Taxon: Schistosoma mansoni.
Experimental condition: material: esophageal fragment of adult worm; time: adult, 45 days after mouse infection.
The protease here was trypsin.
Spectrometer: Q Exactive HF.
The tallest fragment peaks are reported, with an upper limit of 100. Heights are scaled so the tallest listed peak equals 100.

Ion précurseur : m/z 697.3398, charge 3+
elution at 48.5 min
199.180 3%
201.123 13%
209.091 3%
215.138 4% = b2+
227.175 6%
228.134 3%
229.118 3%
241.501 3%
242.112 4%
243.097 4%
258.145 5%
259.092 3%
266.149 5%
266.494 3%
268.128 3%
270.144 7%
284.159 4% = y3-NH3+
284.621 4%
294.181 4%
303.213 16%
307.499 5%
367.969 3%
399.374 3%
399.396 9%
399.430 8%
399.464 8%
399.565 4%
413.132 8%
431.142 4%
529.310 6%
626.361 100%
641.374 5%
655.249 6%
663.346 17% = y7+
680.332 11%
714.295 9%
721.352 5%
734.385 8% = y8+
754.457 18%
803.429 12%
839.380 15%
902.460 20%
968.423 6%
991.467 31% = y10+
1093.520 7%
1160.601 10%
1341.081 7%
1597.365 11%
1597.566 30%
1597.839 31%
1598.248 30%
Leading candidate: LTGTPPVTAC(cam)TPC(cam)AAGSFGPK
P(correct): 0.60